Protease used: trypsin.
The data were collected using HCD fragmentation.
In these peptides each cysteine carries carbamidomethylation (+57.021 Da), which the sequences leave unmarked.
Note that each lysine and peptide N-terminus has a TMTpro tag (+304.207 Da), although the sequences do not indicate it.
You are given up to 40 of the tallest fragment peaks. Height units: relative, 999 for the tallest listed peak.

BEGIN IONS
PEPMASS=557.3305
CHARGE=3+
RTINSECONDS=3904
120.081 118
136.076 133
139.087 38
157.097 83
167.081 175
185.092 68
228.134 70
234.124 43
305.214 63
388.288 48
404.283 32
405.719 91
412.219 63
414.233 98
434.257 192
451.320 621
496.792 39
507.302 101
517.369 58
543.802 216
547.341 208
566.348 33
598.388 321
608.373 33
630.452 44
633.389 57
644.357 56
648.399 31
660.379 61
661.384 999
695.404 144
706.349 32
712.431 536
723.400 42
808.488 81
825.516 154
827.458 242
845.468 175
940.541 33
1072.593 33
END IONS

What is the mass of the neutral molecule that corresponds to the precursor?
That works out to 1668.970 Da: (m/z − 1.00728) × 3.

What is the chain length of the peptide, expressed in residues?
9 residues in total.

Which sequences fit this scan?
ELNPSLNFK, 99%

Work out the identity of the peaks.
120.081 -> immonium F; 157.097 -> PS-CO internal; 167.081 -> PS-H2O internal; 185.092 -> PS internal; 228.134 -> LN internal; 305.214 -> whole tag; 412.219 -> LNPS internal; 434.257 -> b1; 451.320 -> y1; 496.792 -> y6-NH3++; 547.341 -> b2; 598.388 -> y2; 633.389 -> a3; 644.357 -> b3-NH3; 661.384 -> b3; 695.404 -> y3-NH3; 712.431 -> y3; 808.488 -> y4-NH3; 825.516 -> y4; 827.458 -> b5-H2O; 845.468 -> b5; 940.541 -> b6-H2O; 1072.593 -> b7